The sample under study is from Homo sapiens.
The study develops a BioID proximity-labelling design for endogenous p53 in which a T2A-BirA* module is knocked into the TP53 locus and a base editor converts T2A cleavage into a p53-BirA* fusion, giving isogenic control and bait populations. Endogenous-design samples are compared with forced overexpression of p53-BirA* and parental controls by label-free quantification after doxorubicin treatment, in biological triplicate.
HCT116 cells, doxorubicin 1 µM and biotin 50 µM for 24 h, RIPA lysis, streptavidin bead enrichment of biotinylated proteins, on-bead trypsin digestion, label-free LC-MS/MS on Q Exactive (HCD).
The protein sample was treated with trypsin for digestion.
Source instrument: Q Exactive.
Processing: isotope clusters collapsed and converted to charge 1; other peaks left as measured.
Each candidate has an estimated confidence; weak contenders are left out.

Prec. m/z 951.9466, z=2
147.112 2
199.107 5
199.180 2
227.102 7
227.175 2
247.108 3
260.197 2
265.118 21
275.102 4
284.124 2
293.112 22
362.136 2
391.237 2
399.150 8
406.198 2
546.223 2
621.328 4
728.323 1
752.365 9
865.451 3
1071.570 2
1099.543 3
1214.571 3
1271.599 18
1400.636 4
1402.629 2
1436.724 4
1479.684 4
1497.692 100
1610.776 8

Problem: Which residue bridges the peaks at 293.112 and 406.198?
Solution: Peak-to-peak difference 113.086; matches leucine or isoleucine (L/I), residue mass 113.084.

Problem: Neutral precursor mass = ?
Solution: By the relation M = (m/z − 1.00728) × 2, M is 1901.879 Da.

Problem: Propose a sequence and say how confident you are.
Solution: EYLPEGDFSIMTEMLK [0.99]

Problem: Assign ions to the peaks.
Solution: y1 147.112, int PE-CO 199.107, int PE 227.102, y2 260.197, a2 265.118, b2-H2O 275.102, int PEG 284.124, b2 293.112, int MTE 362.136, y3 391.237, int PEGD 399.150, b3 406.198, y5 621.328, y6 752.365, y7 865.451, y9 1099.543, y10 1214.571, y11 1271.599, y12 1400.636, y13-H2O 1479.684, y13 1497.692, y14 1610.776

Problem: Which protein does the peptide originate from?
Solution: Wings apart-like protein homolog (WAPL, Q7Z5K2), residues 1145 to 1160.

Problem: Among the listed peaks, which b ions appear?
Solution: b2 and b3.

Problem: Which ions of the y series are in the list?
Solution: y1, y2, y3, y5, y6, y7, y9, y10, y11, y12, y13 and y14.

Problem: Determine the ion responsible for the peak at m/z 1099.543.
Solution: The annotation at m/z 1099.543 is y9, which stands for the last 9 residues (FSIMTEMLK), charge 1+.